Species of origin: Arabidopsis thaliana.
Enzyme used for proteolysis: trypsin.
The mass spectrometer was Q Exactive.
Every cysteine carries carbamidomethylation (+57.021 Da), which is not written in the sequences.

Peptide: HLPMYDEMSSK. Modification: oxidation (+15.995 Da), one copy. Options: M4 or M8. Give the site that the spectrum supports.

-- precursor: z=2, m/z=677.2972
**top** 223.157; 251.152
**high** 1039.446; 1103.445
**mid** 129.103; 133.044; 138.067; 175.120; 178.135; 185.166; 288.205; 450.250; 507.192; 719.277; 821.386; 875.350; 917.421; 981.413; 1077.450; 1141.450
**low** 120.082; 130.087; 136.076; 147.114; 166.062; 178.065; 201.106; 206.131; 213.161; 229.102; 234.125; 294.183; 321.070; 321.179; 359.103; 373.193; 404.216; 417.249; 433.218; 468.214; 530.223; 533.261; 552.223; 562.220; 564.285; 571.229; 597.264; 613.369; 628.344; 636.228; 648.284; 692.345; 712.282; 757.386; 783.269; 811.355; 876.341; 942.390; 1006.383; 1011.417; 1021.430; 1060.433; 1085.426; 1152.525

The evidence from y4 at 468.214, y5 at 597.264 and y7 at 875.350 fits M8 and not M4. Site = M8; peptide = HLPMYDEM(ox)SSK.

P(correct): 99%
Peak identities: 129.103 [y1-H2O]; 130.087 [y1-NH3]; 136.076 [Y immonium]; 147.114 [y1]; 201.106 [internal PM-CO]; 223.157 [a2]; 229.102 [internal PM]; 251.152 [b2]; 321.179 [y3]; 404.216 [y4-CH4SO]; 468.214 [y4]; 507.192 [internal PMYD]; 533.261 [y5-CH4SO]; 552.223 [y9²⁺]; 597.264 [y5]; 648.284 [y6-CH4SO]; 712.282 [y6]; 783.269 [internal PMYDEM(ox)]; 811.355 [y7-CH4SO]; 875.350 [y7]; 942.390 [y8-CH4SO]; 1006.383 [y8]; 1039.446 [y9-CH4SO]; 1085.426 [y9-H2O]; 1103.445 [y9]; 1152.525 [y10-CH4SO]